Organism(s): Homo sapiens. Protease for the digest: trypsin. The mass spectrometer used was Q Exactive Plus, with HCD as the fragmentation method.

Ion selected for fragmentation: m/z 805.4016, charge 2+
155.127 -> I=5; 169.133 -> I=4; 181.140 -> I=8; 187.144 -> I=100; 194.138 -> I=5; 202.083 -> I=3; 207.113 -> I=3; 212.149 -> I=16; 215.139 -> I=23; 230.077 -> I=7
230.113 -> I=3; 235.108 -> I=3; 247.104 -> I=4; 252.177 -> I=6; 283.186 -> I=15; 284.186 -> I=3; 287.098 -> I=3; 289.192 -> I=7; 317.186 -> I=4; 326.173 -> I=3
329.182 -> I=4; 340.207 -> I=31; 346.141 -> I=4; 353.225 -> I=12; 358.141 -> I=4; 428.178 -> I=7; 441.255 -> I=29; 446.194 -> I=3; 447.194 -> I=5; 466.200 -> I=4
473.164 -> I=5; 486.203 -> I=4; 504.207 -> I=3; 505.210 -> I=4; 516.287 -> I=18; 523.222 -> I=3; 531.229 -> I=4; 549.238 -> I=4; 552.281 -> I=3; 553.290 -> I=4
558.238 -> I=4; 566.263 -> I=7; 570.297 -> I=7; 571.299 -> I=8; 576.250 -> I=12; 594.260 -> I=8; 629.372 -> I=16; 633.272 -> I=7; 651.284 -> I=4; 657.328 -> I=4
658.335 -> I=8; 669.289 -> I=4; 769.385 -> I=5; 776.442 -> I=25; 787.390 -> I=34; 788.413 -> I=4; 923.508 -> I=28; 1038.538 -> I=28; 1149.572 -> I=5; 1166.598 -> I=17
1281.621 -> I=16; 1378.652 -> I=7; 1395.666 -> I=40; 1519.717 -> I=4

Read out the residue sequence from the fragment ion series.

At charge 2+, a precursor m/z of 805.4016 gives a neutral mass of 1608.789 Da.

The y ions, taken from the C-terminus, build up from water plus a proton (19.018):
y1 181.140: +162.122 = R(+6.02)
y2 252.177: +71.037 = A
y3 353.225: +101.048 = T
y4 516.287: +163.062 = Y
y5 629.372: +113.085 = L/I
y6 776.442: +147.070 = F
y7 923.508: +147.066 = F
y8 1038.538: +115.030 = D
y9 1166.598: +128.060 = Q
y10 1281.621: +115.023 = D
y11 1395.666: +114.045 = N
Remainder from the last y ion to MH+: 214.13 = a gap that may be L/I + T (this step gives no order)

b series from the N-terminal end, starting value H+ (1.007):
b2 215.139: +214.132 = a gap that may be L/I + T (this step gives no order)
b3 329.182: +114.043 = N

Reading, N- to C-terminus: [gap 214.132]NDQDFFLYTAR(+6.02) (unresolved stretches are given as masses). Each L may be isoleucine.

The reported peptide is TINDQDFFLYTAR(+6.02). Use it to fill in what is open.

214.132: TI, 214.132 by calculation
Calculated mass 1608.788 Da; observed 1608.789 Da.

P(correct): 99%
Fragment matches:
  181.140 y1
  187.144 a2
  202.083 int ND-28
  215.139 b2
  230.077 int ND
  252.177 y2
  329.182 b3
  353.225 y3
  473.164 int NDQD
  516.287 y4
  629.372 y5
  669.289 b6-18
  776.442 y6
  923.508 y7
  1038.538 y8
  1149.572 y9-17
  1166.598 y9
  1281.621 y10
  1395.666 y11